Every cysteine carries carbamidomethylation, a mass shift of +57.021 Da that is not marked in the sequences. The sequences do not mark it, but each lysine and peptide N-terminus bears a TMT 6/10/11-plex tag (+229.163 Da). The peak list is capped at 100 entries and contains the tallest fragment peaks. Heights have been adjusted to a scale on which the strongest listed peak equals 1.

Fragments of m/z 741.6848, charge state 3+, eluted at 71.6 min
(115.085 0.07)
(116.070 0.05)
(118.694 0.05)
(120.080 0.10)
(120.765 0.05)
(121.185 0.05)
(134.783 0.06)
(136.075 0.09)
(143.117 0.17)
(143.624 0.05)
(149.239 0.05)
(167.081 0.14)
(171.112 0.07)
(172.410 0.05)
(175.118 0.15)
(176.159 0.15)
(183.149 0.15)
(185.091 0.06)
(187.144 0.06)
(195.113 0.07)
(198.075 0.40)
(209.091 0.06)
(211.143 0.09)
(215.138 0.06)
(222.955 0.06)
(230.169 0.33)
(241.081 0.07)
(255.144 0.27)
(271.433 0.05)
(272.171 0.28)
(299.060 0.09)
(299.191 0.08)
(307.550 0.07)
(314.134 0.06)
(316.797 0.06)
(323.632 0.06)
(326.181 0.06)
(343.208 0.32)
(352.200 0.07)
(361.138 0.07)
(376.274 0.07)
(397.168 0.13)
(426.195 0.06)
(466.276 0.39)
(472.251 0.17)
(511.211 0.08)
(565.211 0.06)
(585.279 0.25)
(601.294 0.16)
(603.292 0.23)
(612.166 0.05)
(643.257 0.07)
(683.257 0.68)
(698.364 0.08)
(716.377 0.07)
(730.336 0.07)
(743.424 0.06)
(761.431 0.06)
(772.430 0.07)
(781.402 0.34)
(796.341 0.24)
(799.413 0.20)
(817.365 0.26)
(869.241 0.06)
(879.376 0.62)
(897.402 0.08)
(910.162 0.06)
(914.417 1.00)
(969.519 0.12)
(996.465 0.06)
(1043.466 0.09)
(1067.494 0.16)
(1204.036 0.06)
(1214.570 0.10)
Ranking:
#1 S[Phospho]GGGDLTLGLEPSEEEAPR, probability 99%
Mods: phosphorylation on S1 | Calculated monoisotopic mass: 2222.0307 Da | Explained intensity: 61% | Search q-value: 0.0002 | Protein: Receptor tyrosine-protein kinase erbB-2 (ERBB2, P04626) | Position in protein: 1054-1072 | Organism: Homo sapiens | Residues the ladder does not order: G4-D5, T7-G9
Fragment ions: 914.417: y8, 683.257: b5, 879.376: b7-H2O, 230.169: cleaved tag, 343.208: y3, 272.171: y2, 255.144: y2-NH3, 817.365: y7, 585.279: b5-H3PO4, 796.341: b6, 799.413: b7-H3PO4, 472.251: y4, 143.117: int LG-CO, 1067.494: b9, 601.294: y5, 175.118: y1, 167.081: int PS-H2O, 397.168: b1, 969.519: b9-H3PO4, 1043.466: y9, 511.211: b3, 698.364: b6-H3PO4, 643.257: int PSEEEA, 171.112: int LG, 730.336: y6, 187.144: int LT-CO, 326.181: y3-NH3, 314.134: int EPS, 185.091: int PS, 215.138: int LT, 426.195: a2

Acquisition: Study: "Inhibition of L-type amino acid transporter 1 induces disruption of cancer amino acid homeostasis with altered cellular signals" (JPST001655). Organism: Homo sapiens. Sample conditions: material: biliary tract cancer cells; strain: KKU-100; time: 30 min; extract: Fe(III)-IMAC phosphopeptide enrichment. Protein digestion was performed with trypsin. The instrument used was Q Exactive.